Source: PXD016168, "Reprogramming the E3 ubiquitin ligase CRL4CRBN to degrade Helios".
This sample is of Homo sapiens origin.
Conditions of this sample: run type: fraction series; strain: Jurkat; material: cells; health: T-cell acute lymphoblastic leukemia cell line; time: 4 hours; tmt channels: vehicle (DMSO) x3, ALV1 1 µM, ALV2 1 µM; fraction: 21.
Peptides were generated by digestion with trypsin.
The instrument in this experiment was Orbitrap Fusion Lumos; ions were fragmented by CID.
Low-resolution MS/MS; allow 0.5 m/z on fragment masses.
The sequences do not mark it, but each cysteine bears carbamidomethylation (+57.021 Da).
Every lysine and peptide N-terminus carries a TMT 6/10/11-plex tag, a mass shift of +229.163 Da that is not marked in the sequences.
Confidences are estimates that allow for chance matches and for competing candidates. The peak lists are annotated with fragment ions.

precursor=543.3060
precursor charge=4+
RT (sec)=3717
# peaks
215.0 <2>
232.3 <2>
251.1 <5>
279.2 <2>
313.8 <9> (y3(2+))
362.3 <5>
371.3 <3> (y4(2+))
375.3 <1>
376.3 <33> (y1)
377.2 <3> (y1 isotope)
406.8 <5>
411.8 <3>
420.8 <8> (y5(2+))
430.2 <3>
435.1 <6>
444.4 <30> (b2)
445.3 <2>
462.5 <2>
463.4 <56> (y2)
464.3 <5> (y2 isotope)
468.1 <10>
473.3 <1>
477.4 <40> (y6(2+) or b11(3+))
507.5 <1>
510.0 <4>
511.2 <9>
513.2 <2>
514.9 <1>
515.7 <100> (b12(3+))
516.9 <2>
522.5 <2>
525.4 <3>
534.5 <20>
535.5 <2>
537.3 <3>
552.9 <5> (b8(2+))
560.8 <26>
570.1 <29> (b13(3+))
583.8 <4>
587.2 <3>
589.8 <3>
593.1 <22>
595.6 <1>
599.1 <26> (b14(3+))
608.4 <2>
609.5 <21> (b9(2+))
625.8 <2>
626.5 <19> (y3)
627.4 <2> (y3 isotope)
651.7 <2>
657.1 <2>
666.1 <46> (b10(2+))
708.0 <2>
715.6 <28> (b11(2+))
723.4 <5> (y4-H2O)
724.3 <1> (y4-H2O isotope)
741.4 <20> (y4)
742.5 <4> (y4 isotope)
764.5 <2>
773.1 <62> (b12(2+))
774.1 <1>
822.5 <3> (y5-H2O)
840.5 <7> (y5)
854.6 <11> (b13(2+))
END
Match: TLNTNHGHILVDYSK - confident
Calculated monoisotopic mass: 2169.1948 Da | Share of listed intensity explained: 77% | Protein: Glucose-6-phosphate isomerase (GPI, P06744) | Measured neutral mass: 2169.195 Da | Residues whose order the peaks leave open: T1-L2, N3-H8